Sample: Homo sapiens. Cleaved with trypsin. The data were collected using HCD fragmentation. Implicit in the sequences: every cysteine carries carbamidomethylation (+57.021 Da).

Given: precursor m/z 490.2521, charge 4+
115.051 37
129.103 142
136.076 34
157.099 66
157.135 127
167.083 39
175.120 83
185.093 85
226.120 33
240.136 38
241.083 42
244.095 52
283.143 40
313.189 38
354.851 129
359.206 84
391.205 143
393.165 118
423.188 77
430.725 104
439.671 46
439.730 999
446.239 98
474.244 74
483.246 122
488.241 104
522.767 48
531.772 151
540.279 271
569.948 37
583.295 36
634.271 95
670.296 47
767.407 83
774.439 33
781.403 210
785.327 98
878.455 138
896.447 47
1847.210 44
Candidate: KEGPGALGGEPSPPTHSPSR, probability 99%
Molecular formula: C83H132N26O29; Intensity explained: 75%; Bonds covered: 10 of 19; Protein match: Protein KRBA1 (KRBA1, A5PL33); Taxon: Homo sapiens; Observed mass: 1956.979 Da
Annotation:
  439.730 y8(2+)
  540.279 b6
  781.403 y7
  531.772 y10(2+)
  391.205 y7(2+)
  878.455 y8
  354.851 y10(3+)
  483.246 y9(2+)
  430.725 y8-H2O(2+)
  446.239 y4
  185.093 internal PS
  359.206 y3
  767.407 b9
  175.120 y1
  474.244 y9-H2O(2+)
  157.099 internal PS-CO
  244.095 internal GGE
  522.767 y10-H2O(2+)
  896.447 b10
  283.143 y5-H2O(2+)
  167.083 internal PS-H2O
  240.136 b2-H2O
  115.051 internal GG
  583.295 y5
  226.120 b5-H2O(2+)